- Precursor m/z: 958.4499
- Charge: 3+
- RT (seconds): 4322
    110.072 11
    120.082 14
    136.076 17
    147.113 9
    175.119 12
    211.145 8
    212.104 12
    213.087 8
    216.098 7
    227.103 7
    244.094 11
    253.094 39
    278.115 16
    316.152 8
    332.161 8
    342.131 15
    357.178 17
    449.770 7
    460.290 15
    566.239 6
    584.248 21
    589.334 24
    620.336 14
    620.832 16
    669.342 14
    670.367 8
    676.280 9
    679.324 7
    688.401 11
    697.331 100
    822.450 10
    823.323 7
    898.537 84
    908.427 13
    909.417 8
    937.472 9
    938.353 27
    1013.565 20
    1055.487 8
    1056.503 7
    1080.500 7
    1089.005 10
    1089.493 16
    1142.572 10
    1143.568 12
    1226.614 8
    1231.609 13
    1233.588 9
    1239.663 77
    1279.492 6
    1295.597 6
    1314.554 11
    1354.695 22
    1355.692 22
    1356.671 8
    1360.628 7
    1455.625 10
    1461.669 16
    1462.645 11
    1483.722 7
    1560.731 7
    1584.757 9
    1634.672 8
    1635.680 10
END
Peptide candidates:
* HDPSFIPNFSM[Oxidation]TEDPEDPLVEATLR	almost certain, 99%
Mods: oxidation on M11 | Elemental formula: C126H189N31O44S | Calculated mass: 2872.3225 Da | Matched intensity: 67% | Measured neutral mass: 2872.328 Da | Order taken from the database: H1-D2, P3-F5, P7-N8, S10-M11, P15-E16, P18-L19, A22-L24
Peak assignments:
| m/z | ion |
|---|---|
| 697.331 | b_6 |
| 898.537 | y_8 |
| 1239.663 | y_11 |
| 253.094 | b_2 |
| 589.334 | y_5 |
| 1355.692 | y_12 isotope |
| 1354.695 | y_12 |
| 584.248 | b_5 |
| 1013.565 | y_9 |
| 620.832 | y_11++ isotope |
| 342.131 | internal EDP |
| 460.290 | y_4 |
| 120.082 | Imm-F |
| 669.342 | y_12-NH3++ |
| 620.336 | y_11++ |
| 908.427 | b_8 |
| 175.119 | y_1 |
| 212.104 | internal PN |
| 688.401 | y_6 |
| 110.072 | Imm-H |
| 1635.680 | b_14 isotope |
| 1089.005 | y_19++ |
| 1584.757 | y_14 |
| 1055.487 | b_9 |
| 332.161 | internal PSF |
| 213.087 | internal DP |
| 211.145 | internal IP |
| 1634.672 | b_14 |
| 449.770 | y_8++ |
| 679.324 | b_6-H2O |
| 1080.500 | y_19-NH3++ |
| 1483.722 | y_13 |
| 227.103 | internal PE |
| 566.239 | b_5-H2O |

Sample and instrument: Material from Danio rerio was analysed. Conditions of this sample: material: gastrointestinal tract. Proteins were cut into peptides with trypsin. How were the spectra acquired? On Q Exactive HF, using HCD.